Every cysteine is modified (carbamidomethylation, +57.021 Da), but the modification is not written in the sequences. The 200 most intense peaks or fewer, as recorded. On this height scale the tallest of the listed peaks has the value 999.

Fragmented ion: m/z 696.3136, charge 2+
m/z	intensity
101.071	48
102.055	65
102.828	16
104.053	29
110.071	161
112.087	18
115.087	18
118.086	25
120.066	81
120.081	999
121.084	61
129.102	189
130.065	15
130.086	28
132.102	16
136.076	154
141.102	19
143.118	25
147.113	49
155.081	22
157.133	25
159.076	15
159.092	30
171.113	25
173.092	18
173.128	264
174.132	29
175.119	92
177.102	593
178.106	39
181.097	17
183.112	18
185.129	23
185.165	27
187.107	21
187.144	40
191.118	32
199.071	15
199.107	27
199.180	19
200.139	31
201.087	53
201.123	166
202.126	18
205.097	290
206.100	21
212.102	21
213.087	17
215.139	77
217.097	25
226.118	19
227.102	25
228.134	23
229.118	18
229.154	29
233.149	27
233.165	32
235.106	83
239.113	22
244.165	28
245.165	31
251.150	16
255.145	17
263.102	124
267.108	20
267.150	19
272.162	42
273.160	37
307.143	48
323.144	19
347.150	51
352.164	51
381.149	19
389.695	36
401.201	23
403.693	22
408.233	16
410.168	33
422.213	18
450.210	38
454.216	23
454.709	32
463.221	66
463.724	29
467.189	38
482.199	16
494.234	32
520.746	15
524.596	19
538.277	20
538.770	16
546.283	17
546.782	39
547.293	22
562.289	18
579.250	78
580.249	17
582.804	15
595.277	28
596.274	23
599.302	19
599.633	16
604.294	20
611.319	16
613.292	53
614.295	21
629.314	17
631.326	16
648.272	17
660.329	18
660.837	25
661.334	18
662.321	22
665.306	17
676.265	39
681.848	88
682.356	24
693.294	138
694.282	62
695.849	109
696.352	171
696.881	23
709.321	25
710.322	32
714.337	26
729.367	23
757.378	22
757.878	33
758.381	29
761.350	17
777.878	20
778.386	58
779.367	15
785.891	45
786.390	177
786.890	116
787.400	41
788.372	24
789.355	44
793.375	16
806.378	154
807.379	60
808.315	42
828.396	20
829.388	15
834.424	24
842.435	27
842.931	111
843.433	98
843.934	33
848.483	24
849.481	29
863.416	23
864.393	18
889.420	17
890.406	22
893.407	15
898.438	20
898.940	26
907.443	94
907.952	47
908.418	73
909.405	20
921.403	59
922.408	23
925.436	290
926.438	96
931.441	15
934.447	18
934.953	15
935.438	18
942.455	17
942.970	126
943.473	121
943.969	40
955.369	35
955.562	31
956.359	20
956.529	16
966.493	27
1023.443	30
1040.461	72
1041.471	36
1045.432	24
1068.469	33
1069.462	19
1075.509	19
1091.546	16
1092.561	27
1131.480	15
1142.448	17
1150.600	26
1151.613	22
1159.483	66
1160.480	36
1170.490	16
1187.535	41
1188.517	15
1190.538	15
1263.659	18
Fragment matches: y1 = 120.07, y2 = 233.15, y5 = 613.29, y6 = 714.34, y8 = 925.44, y8²⁺ = 463.22, y9 = 1040.46, y10 = 1187.54, b2 = 205.10, b3 = 352.16, b4 = 467.19, b9 = 1045.43, b10 = 1159.48, y1-H2O = 102.06, y2-H2O = 215.14, y5-H2O = 595.28, y8-NH3 = 908.42, y8-H2O²⁺ = 454.22, y8-NH3²⁺ = 454.71, y9-NH3 = 1023.44, y10-NH3 = 1170.49, b10-NH3 = 1142.45, a2 = 177.10, a10 = 1131.48, int(NL-CO) = 200.14, int(PN) = 212.10, int(DP) = 213.09, int(NL) = 228.13, int(FD-CO) = 235.11, int(TH) = 239.11, int(FD) = 263.10, int(HE) = 267.11, int(HEN) = 381.15, int(FFD) = 410.17, int(PNTH) = 450.21, int(NTHE) = 482.20, int(HENL) = 494.23, int(PNTHE) = 579.25, int(PNTHEN) = 693.29, imm(H) = 110.07, imm(F) = 120.08, imm(F) isotope = 121.08, a2 isotope = 178.11, b2 isotope = 206.10, y8²⁺ isotope = 463.72, int(PNTHE) isotope = 580.25, y5 isotope = 614.30, y8 isotope = 926.44, y9 isotope = 1041.47, b10 isotope = 1160.48
Best hit: GFFDPNTHENLT
How sure: 99%
Close rivals: none
Mods: none
Formula: C62H86N16O21
Calculated mass: 1390.6153 Da
Precursor mass error: -1.9 ppm
Explained intensity: 43%
Backbone bonds with an ion: 8 of 11
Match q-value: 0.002
Cleavage: one end was not made by the enzyme

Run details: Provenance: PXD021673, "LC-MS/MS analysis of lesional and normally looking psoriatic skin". In terms of species, the sample is from Homo sapiens. The sample: material: healthy skin; clinical group: healthy volunteer. Digestion was done with trypsin. How were the spectra acquired? On Q Exactive, using HCD.